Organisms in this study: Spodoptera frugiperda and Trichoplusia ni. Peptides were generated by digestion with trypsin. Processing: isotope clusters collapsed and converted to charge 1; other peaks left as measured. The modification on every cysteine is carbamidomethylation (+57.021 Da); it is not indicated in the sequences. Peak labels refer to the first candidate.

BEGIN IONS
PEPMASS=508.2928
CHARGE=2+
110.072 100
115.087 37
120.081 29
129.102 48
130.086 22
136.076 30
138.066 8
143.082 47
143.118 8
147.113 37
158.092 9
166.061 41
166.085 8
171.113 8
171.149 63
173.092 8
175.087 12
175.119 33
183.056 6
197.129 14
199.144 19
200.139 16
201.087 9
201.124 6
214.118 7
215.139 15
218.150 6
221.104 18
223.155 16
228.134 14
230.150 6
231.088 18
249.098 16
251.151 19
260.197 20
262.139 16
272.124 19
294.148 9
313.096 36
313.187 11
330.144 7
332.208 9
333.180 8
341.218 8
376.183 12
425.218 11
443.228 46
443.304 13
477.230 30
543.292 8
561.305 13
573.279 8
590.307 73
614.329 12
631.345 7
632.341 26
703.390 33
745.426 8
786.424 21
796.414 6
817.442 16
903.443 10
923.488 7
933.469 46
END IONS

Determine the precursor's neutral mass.
1014.571 Da, i.e. (m/z − 1.00728) × 2.

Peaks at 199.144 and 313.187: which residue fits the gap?
Measured gap 114.043 versus residue mass 114.043: a match to asparagine (N).

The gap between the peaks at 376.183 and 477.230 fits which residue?
The gap is 101.047, which matches threonine (T), residue mass 101.048.

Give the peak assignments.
[(129.102, "y1-H2O"), (130.086, "y1-NH3"), (147.113, "y1"), (171.149, "a2"), (199.144, "b2"), (262.139, "y2"), (313.187, "b3"), (341.218, "NLI internal"), (376.183, "y3"), (477.230, "y4"), (817.442, "y7")]

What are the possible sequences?
  VVNLITNDK	99%

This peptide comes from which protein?
Nucleolar protein dao-5 (LOC118272574, A0A9R0EMH8, Spodoptera frugiperda), residues 48 to 56.

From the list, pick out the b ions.
b2 and b3.

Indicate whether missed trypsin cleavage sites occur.
Missed sites: 0.